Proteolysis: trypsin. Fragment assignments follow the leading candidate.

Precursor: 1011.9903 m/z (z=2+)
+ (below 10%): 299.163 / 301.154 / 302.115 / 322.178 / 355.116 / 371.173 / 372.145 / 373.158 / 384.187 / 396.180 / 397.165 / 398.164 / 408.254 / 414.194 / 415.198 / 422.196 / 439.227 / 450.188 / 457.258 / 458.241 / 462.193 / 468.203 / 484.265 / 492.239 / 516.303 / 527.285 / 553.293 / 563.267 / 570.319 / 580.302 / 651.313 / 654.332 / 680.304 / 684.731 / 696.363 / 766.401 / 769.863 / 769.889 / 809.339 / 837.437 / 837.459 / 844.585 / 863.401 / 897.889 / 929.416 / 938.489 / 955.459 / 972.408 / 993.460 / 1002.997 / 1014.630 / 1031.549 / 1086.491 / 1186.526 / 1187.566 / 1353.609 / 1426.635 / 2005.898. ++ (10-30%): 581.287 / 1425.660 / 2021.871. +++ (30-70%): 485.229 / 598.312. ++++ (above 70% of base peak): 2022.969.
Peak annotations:
y5	680.304
y6	809.339
y7	972.408
y9	1186.526
y12	1425.660
y13++	769.889
y17++	955.459
b5	485.229
b6	598.312
b8	766.401
b9	837.437
b10	938.489
b5-NH3	468.203
b6-H2O	580.302
b6-NH3	581.287
a6	570.319
parent-H2O++	1002.997
parent	2022.969
int NGEI	414.194
ID: IANGEIPAATLYEDENFR
Chance of being right: 99%
Modified residues: none; Monoisotopic mass: 2021.9694 Da; Backbone bonds with an ion: 9 of 17; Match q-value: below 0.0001; Neutral mass: 2021.966 Da; Order taken from the database: A2-E5, P7-A8, D14-R18